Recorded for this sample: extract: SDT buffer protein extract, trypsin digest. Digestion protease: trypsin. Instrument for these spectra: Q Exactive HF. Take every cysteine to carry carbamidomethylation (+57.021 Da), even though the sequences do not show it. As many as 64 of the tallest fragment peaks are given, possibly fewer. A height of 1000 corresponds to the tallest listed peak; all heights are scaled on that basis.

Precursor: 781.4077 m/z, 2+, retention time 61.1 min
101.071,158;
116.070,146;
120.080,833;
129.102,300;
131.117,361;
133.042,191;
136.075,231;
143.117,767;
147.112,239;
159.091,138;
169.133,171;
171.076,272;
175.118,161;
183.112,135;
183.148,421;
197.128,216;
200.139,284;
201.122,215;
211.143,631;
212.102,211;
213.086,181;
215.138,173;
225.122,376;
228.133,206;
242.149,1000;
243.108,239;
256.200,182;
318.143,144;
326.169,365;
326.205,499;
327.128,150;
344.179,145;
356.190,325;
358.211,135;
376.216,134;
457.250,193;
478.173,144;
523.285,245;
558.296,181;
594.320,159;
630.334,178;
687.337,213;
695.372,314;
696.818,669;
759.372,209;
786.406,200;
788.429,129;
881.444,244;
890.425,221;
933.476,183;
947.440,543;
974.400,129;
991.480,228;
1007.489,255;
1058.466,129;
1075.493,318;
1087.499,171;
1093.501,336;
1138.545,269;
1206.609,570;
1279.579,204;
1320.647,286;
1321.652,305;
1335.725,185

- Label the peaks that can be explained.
  147.112 is y1, 376.216 is y3, 523.285 is y4, 594.320 is y5, 695.372 is y6, 881.444 is y7, 1206.609 is y10, 1320.647 is y11, 242.149 is b2, 356.190 is b3, 129.102 is y1-H2O, 225.122 is b2-NH3, 326.169 is internal PDL, 327.128 is internal NPD, 101.071 is imm Q, 120.080 is imm F, 159.091 is imm W, 1321.652 is y11 M+1

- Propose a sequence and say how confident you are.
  {"IQNPDLWTAFTQK": "almost certain"}

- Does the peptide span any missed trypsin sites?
  None present.

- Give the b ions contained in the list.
  b2 and b3.

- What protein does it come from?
  Protein mono-ADP-ribosyltransferase PARP12-like (LOC116300153, A0A6P8I9U6, Actinia tenebrosa), residues 553 to 565.

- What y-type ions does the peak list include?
  y1, y3, y4, y5, y6, y7, y10 and y11.